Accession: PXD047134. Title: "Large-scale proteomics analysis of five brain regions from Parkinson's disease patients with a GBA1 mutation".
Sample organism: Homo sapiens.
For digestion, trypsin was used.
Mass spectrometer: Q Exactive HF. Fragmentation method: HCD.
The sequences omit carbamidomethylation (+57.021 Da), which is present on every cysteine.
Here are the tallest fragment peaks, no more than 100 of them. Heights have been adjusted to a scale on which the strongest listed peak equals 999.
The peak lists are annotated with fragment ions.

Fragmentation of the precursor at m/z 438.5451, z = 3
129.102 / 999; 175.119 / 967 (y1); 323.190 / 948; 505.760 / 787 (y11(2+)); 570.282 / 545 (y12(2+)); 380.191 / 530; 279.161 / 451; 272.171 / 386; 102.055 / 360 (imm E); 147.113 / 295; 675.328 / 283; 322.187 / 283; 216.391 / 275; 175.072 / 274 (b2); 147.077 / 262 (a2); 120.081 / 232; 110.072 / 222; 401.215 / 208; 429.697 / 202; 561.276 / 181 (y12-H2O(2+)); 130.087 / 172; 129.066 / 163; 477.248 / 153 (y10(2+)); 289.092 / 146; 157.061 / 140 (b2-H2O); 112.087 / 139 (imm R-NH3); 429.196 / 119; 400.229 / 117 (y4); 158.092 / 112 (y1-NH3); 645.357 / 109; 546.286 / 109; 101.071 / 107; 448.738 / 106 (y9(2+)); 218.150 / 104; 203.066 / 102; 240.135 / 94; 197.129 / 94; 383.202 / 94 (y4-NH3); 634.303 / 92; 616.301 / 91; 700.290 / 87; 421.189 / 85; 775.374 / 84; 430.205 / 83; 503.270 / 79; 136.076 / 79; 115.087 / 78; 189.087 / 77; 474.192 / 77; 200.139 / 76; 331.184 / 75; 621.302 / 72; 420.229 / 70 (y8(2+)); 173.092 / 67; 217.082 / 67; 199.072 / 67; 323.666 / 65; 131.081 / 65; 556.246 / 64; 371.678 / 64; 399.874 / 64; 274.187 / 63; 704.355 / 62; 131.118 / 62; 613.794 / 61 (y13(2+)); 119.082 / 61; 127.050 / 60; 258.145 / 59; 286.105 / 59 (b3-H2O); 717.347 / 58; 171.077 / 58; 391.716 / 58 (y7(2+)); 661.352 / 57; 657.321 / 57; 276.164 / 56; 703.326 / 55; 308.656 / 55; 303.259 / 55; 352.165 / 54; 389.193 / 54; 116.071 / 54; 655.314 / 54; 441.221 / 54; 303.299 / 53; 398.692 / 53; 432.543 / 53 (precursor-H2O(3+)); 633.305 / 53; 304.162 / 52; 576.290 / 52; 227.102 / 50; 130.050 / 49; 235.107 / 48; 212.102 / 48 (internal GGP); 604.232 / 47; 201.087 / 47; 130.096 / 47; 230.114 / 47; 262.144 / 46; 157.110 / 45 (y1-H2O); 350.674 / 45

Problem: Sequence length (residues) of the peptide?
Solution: Length: 14 residues.

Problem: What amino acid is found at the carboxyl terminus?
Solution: The residue is arginine (R).

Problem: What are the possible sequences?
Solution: SSEGGGGPERPGAR
Confidence in the match: near certain
Alternative assignments: none

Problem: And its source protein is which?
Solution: Stearoyl-CoA desaturase 5 (SCD5, Q86SK9), residues 26 to 39.

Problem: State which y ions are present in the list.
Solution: y1, y4, y7, y8, y9, y10, y11, y12 and y13.

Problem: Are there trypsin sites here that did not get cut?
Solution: None.